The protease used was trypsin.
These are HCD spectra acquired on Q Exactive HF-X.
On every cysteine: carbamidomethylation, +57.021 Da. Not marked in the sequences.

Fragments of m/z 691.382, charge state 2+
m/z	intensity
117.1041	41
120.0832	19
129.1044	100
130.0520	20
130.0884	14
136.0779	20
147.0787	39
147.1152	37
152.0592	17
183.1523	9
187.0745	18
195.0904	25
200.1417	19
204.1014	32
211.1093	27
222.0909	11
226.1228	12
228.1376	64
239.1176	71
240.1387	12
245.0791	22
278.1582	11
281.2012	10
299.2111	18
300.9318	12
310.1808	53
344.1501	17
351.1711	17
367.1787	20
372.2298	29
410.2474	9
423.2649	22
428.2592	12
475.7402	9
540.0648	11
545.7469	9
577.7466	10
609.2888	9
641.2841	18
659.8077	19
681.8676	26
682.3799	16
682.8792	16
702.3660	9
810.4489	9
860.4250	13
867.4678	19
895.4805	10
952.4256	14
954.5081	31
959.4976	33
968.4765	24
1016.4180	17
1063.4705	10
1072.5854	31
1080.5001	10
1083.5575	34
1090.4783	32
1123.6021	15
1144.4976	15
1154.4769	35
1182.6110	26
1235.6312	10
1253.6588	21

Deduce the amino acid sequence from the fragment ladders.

Precursor record: m/z 691.382 | charge 2+ | neutral mass 1380.749 Da.

In the y series, reading runs from the C-terminus and begins at water plus a proton (19.018):
y1 147.1152: +128.0974 = K
y2 310.1808: +163.0656 = Y
y3 423.2649: +113.0841 = L/I
y? 810.4489: +387.1840 = an unresolved gap
y? 867.4678: +57.0189 = G
y? 954.5081: +87.0403 = S
y? 1083.5575: +129.0494 = E
y? 1182.6110: +99.0535 = V
y? 1253.6588: +71.0478 = A
How far from the last y ion to MH+? 128.10 = K

With a proton (1.007) as the starting point, the b ladder from the N-terminus reads:
b2 200.1417: +199.1344 = a gap consistent with A + K
b3 299.2111: +99.0694 = V
b4 428.2592: +129.0481 = E
b? 860.4250: +432.1658 = an unresolved gap
b? 959.4976: +99.0726 = V
b? 1072.5854: +113.0878 = L/I
b? 1235.6312: +163.0458 = Y
Final b -> MH+ less water: 128.11 = K

From b 860.4250, y 810.4489 and the neutral mass: 288.11 = a gap consistent with C(+57.02) + K

Reading, N- to C-terminus: KAVESG{288.11}VLYK (unresolved stretches are given as masses). Any L could be I.

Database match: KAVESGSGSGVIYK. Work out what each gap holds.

288.11 = SGSG (calculated 288.107)
Calculated mass 1380.725 Da; observed 1380.749 Da.

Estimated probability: 99%
Peak labels: [(129.1044, "y1-H2O"), (130.0884, "y1-NH3"), (136.0779, "immonium Y"), (147.1152, "y1"), (200.1417, "b2"), (281.2012, "b3-H2O"), (299.2111, "b3"), (310.1808, "y2"), (410.2474, "b4-H2O"), (423.2649, "y3"), (428.2592, "b4"), (682.3799, "p-H2O^2"), (682.8792, "p-NH3^2"), (810.4489, "y8"), (860.4250, "b10"), (867.4678, "y9"), (954.5081, "y10"), (959.4976, "b11"), (1072.5854, "b12"), (1083.5575, "y11"), (1182.6110, "y12"), (1235.6312, "b13"), (1253.6588, "y13")]